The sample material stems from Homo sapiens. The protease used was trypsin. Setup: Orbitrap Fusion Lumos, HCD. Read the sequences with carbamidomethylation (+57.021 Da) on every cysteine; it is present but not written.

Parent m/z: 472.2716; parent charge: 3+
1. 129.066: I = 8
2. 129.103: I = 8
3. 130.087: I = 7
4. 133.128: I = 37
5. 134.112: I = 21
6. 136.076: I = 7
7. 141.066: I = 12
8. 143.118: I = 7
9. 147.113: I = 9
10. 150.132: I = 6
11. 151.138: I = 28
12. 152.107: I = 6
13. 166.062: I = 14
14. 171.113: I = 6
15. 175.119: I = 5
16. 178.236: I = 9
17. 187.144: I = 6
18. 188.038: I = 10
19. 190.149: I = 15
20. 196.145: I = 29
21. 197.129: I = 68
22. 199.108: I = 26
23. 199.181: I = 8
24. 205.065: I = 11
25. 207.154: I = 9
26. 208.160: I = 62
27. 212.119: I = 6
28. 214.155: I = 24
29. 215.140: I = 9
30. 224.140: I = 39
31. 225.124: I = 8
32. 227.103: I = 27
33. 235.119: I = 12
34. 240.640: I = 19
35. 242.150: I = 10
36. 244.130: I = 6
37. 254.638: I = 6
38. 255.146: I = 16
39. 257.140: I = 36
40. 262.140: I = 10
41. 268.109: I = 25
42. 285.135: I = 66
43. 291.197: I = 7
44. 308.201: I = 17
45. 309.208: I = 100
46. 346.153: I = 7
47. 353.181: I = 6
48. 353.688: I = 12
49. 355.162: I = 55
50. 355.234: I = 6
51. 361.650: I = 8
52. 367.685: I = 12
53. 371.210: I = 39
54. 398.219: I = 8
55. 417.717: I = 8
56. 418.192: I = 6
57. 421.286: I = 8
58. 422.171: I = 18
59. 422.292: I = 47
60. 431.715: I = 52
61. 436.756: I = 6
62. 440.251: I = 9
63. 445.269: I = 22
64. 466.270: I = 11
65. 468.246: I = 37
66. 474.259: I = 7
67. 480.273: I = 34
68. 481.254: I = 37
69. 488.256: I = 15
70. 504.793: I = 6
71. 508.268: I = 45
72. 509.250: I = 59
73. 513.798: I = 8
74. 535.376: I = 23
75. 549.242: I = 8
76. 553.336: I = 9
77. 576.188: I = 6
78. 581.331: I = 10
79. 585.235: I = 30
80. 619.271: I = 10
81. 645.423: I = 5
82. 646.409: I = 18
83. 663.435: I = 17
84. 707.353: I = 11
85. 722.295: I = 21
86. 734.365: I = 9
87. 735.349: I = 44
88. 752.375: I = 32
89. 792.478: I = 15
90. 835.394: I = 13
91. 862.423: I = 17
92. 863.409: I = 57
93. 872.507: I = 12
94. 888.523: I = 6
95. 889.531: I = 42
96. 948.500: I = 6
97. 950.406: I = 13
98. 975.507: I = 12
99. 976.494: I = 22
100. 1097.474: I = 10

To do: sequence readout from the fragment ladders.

The precursor m/z of 472.2716 at charge 3+ translates to a neutral mass of 1413.793 Da.

The y ions, taken from the C-terminus, build up from water plus a proton (19.018):
y1 151.138: +132.120 = K(+4.03)
y2 208.160: +57.022 = G
y3 309.208: +101.048 = T
y4 422.292: +113.084 = L/I
y5 535.376: +113.084 = L/I
y6 663.435: +128.059 = Q
y7 792.478: +129.043 = E
y8 889.531: +97.053 = P
Gap between the last y ion and the whole peptide (MH+): 525.27 = a stretch that the mass alone does not identify

We read the b series from the N-terminus, starting from a proton (1.007):
b2 242.150: +241.143 = tentatively L/I + Q, order unknown
b? 752.375: +510.225 = a stretch that the mass alone does not identify

The complement of y 889.531 lies 284.13 from b 242.150: tentatively F + H, order unknown

Result: {241.143}{284.13}PEQLLTGK(+4), incomplete where a mass is shown. Leu and Ile weigh the same, so both are written L.

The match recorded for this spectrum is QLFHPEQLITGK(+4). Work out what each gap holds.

QL accounts for the 241.143 gap (calc. 241.143).
FH accounts for the 284.13 gap (calc. 284.127).
The peptide's calculated mass is 1413.792 Da.

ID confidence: very strong
What each peak is: y1-H2O 133.13, y1-NH3 134.11, y1 151.14, internal IT-CO 187.14, y2-H2O 190.15, internal IT-H2O 197.13, internal PE-CO 199.11, y2 208.16, a2 214.16, internal IT 215.14, b2-H2O 224.14, b2-NH3 225.12, internal PE 227.10, internal HP 235.12, b2 242.15, b4-H2O++ 254.64, internal FH-CO 257.14, internal FH 285.14, y3-H2O 291.20, y3 309.21, internal PEQ 355.16, internal QLI 355.23, b6-H2O++ 367.69, b3-H2O 371.21, internal LFH 398.22, y4 422.29, b7-H2O++ 431.72, y8-NH3++ 436.76, y8++ 445.27, p-H2O+++ 466.27, internal PEQL 468.25, b8-H2O++ 488.26, y9-H2O++ 504.79, b4-H2O 508.27, b4-NH3 509.25, y9++ 513.80, y5 535.38, internal PEQLI 581.33, y6-H2O 645.42, y6-NH3 646.41, y6 663.44, b6-H2O 734.37, b6-NH3 735.35, b6 752.38, y7 792.48, b7-H2O 862.42, b7-NH3 863.41, y8-NH3 872.51, y8 889.53, b8-H2O 975.51, b8-NH3 976.49